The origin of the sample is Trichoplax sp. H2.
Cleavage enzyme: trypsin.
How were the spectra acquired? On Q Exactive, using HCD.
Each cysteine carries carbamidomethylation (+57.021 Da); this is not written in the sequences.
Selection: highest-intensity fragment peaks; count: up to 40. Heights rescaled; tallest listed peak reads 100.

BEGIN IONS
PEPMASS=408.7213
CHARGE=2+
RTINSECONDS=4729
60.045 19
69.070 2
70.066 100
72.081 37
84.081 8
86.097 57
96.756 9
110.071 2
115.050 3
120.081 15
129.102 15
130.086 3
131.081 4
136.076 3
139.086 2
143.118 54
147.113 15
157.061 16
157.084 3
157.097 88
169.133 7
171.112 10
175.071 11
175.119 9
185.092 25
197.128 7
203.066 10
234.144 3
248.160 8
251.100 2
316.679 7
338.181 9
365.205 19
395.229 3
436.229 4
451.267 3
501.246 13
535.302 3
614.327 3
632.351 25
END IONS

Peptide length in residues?
7 residues in total.

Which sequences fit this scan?
SPPVNFR [98%]

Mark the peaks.
175.119	y1 +R
436.229	y3 +NF
535.302	y4 +V
632.351	y5 +P
316.679	y5^2
365.205	y6^2 +P
185.092	b2 +SP
60.045	a1
157.097	a2
169.133	PV-CO internal
197.128	PV internal
70.066	imm(P)
72.081	imm(V)
120.081	imm(F)

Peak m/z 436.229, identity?
At m/z 436.229 the ion is y3, which denotes the last 3 residues (NFR), charge 1+.

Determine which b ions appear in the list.
b2.